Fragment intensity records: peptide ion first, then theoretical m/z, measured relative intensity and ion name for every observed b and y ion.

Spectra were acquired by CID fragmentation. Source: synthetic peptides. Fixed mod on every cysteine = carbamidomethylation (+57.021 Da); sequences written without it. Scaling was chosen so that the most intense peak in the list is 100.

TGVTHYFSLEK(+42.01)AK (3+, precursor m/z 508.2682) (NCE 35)
peak 159.076 6 = b2;
peak 218.150 2 = y2;
peak 248.629 1 = b5++;
peak 258.145 7 = b3;
peak 259.153 1 = y4++;
peak 315.695 14 = y5++;
peak 330.161 3 = b6++;
peak 359.193 8 = b4;
peak 388.255 17 = y3;
peak 403.695 12 = b7++;
peak 432.745 9 = y7++;
peak 447.211 8 = b8++;
peak 496.251 22 = b5;
peak 517.298 45 = y4;
peak 568.275 5 = b10++;
peak 582.806 12 = y9++;
peak 630.382 24 = y5;
peak 633.330 100 = y10++;
peak 653.327 6 = b11++;
peak 659.315 6 = b6;
peak 682.864 80 = y11++;
peak 688.846 4 = b12++;
peak 711.375 52 = y12++;
peak 717.414 45 = y6;
peak 806.383 8 = b7;
peak 864.483 8 = y7;
peak 893.415 9 = b8;
peak 1006.499 2 = b9;
peak 1027.546 4 = y8

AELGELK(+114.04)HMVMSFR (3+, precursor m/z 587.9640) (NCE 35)
peak 201.087 9 = b2;
peak 314.171 3 = b3;
peak 371.193 1 = b4;
peak 385.688 1 = y6++;
peak 409.219 3 = y3;
peak 454.217 7 = y7++;
peak 496.762 4 = b8++;
peak 500.235 2 = b5;
peak 540.260 17 = y4;
peak 562.282 13 = b9++;
peak 575.286 15 = y8++;
peak 611.816 7 = b10++;
peak 613.319 2 = b6;
peak 631.828 9 = y9++;
peak 639.328 8 = y5;
peak 677.336 3 = b11++;
peak 696.350 9 = y10++;
peak 720.852 1 = b12++;
peak 724.860 43 = y11++;
peak 770.369 3 = y6;
peak 781.403 100 = y12++;
peak 845.924 3 = y13++;
peak 855.457 1 = b7;
peak 907.428 2 = y7

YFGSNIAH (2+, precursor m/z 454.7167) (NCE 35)
peak 156.077 2 = y1;
peak 227.114 2 = y2;
peak 311.139 35 = b2;
peak 340.198 1 = y3;
peak 368.160 3 = b3;
peak 373.185 2 = y7++;
peak 541.273 3 = y5;
peak 598.294 100 = y6;
peak 745.363 6 = y7

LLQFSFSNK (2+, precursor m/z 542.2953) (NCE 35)
peak 227.175 29 = b2;
peak 248.132 1 = y4++;
peak 261.156 4 = y2;
peak 348.188 29 = y3;
peak 355.234 24 = b3;
peak 429.211 36 = y7++;
peak 485.753 16 = y8++;
peak 495.256 32 = y4;
peak 502.302 11 = b4;
peak 582.288 28 = y5;
peak 589.334 11 = b5;
peak 729.357 69 = y6;
peak 736.403 20 = b6;
peak 823.435 3 = b7;
peak 857.415 100 = y7;
peak 937.478 4 = b8;
peak 970.499 4 = y8

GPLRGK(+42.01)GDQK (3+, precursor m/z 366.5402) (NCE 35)
peak 155.081 8 = b2;
peak 212.637 4 = b4++;
peak 268.166 2 = b3;
peak 275.171 20 = y2;
peak 326.200 13 = b6++;
peak 337.677 1 = y6++;
peak 354.711 5 = b7++;
peak 412.225 53 = b8++;
peak 415.728 14 = y7++;
peak 424.267 3 = b4;
peak 447.220 8 = y4;
peak 472.270 100 = y8++;
peak 476.254 3 = b9++;
peak 520.796 2 = y9++;
peak 674.347 3 = y6

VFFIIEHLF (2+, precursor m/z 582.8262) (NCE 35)
peak 166.086 6 = y1;
peak 247.144 37 = b2;
peak 279.170 15 = y2;
peak 329.682 2 = y5++;
peak 386.224 3 = y6++;
peak 394.213 35 = b3;
peak 416.229 25 = y3;
peak 443.745 14 = b7++;
peak 459.758 29 = y7++;
peak 500.287 91 = b8++;
peak 507.297 33 = b4;
peak 533.292 14 = y8++;
peak 545.272 46 = y4;
peak 620.381 21 = b5;
peak 658.356 51 = y5;
peak 749.423 17 = b6;
peak 771.440 35 = y6;
peak 886.482 30 = b7;
peak 918.508 100 = y7;
peak 999.566 52 = b8;
peak 1065.577 5 = y8

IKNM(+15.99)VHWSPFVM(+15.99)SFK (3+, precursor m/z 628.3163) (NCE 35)
peak 242.186 3 = b2;
peak 356.229 2 = b3;
peak 370.200 5 = b6++;
peak 381.213 2 = y3;
peak 436.223 21 = y7++;
peak 463.239 15 = b7++;
peak 479.739 2 = y8++;
peak 506.755 35 = b8++;
peak 528.249 4 = y4;
peak 555.282 5 = b9++;
peak 572.778 6 = y9++;
peak 602.333 4 = b5;
peak 641.308 5 = y10++;
peak 678.350 3 = b11++;
peak 690.842 3 = y11++;
peak 739.392 16 = b6;
peak 751.868 2 = b12++;
peak 764.360 4 = y12++;
peak 774.385 5 = y6;
peak 795.384 3 = b13++;
peak 821.381 100 = y13++;
peak 868.918 7 = b14++;
peak 871.438 46 = y7;
peak 885.429 15 = y14++;
peak 925.471 2 = b7;
peak 958.470 19 = y8;
peak 1012.503 7 = b8;
peak 1144.550 5 = y9

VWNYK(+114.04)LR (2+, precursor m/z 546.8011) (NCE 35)
peak 175.119 9 = y1;
peak 286.155 38 = b2;
peak 288.203 17 = y2;
peak 400.198 15 = b3;
peak 403.203 3 = b5++;
peak 404.227 5 = y5++;
peak 497.267 30 = y6++;
peak 530.341 26 = y3;
peak 563.261 5 = b4;
peak 693.404 27 = y4;
peak 805.399 8 = b5;
peak 807.447 100 = y5;
peak 918.483 8 = b6;
peak 993.526 2 = y6

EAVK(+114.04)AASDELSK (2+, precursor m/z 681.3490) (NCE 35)
peak 201.087 1 = b2;
peak 234.145 10 = y2;
peak 300.155 2 = b3;
peak 342.687 8 = b6++;
peak 347.229 10 = y3;
peak 386.203 2 = b7++;
peak 476.271 26 = y4;
peak 531.775 75 = y9++;
peak 542.293 13 = b4;
peak 581.309 79 = y10++;
peak 591.298 15 = y5;
peak 613.330 13 = b5;
peak 616.828 9 = y11++;
peak 749.368 65 = y7;
peak 771.400 4 = b7;
peak 820.405 100 = y8;
peak 886.427 6 = b8;
peak 1015.469 4 = b9;
peak 1062.543 18 = y9;
peak 1128.553 9 = b10;
peak 1215.585 7 = b11